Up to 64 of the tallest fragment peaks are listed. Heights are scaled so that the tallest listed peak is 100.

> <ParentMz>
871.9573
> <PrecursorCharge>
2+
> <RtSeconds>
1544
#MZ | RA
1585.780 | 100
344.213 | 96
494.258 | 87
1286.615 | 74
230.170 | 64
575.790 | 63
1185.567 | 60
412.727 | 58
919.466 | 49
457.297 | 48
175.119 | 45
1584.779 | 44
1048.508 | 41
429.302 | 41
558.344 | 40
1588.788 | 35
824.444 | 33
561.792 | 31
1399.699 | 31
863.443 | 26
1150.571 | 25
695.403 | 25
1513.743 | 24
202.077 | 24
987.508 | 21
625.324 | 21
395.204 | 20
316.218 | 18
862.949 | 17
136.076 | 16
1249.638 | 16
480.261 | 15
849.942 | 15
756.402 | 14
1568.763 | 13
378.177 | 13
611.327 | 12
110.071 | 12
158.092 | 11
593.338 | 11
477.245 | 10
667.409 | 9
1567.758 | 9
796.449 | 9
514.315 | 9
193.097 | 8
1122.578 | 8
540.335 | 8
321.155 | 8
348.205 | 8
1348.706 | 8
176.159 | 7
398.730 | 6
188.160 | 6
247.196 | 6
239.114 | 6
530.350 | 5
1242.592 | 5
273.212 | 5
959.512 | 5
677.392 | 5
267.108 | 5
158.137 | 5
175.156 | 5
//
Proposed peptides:
* (tmt)-NITHEYYVVGYR (almost certain, 99%)
Mods: a TMT 6/10/11-plex tag on the N-terminus | Calculated monoisotopic mass: 1741.8991 Da | Precursor mass error: +0.6 ppm | Bonds covered: 10 of 11
Labelled peaks:
y1	175.119
y3	395.204
y5	593.338
y6	756.402
y7	919.466
y8	1048.508
y9	1185.567
y10	1286.615
y11	1399.699
b1	344.213
b2	457.297
b3	558.344
b4	695.403
b5	824.444
b6	987.508
b6(2+)	494.258
b7	1150.571
b7(2+)	575.790
b8	1249.638
b8(2+)	625.324
b9	1348.706
y1-17	158.092
y2-17	321.155
y3-17	378.177
y4-17	477.245
b3-18	540.335
b4-18	677.392
a1	316.218
a2	429.302
a3	530.350
a4	667.409
a5	796.449
a6	959.512
a7	1122.578
parent-18(2+)	862.949
parent-17(2+)	863.443
int TH	239.114
int HE	267.108
H immonium	110.071
Y immonium	136.076
intact tag	230.170

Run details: Biological source: Chryseobacterium sp. P567. The sample: strain: WX1; material: cells; time: 24 h; medium: doxycycline degradation medium. Digestion was done with trypsin. Which instrument and fragmentation? Orbitrap Exploris 480 and HCD.